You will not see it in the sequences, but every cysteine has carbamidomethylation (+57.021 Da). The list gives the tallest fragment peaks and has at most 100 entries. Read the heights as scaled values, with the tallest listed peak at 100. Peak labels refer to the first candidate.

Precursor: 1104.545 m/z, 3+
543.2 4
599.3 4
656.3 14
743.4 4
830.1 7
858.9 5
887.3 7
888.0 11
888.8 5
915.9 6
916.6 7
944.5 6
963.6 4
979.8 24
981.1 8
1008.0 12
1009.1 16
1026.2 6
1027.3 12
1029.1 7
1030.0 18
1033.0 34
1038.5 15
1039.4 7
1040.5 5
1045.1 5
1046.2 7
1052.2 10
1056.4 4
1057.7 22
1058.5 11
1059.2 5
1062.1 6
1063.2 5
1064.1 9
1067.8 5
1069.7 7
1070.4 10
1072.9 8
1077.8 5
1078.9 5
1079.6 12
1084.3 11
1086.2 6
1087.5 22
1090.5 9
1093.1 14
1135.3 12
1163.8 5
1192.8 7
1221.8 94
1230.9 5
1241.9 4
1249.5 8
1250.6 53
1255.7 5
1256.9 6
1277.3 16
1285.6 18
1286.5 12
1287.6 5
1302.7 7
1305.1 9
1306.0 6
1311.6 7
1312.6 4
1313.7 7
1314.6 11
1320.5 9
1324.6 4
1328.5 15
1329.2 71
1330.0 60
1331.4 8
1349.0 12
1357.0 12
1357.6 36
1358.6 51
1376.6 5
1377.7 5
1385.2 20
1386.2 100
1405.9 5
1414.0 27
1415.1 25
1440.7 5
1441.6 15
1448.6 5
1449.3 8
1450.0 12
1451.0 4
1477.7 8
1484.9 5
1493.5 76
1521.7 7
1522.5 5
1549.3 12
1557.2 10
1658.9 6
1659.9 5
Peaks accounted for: -
Top hit: no peptide assigned

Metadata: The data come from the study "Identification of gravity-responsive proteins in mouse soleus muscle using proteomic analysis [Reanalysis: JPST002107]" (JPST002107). Origin (species): Mus musculus. The sample: strain: C57BL/6J; material: soleus muscle; treatment: hindlimb unloading. Digested with trypsin. Which instrument? LTQ Orbitrap Elite. Fragment masses are of low resolution, good to about 0.5 m/z.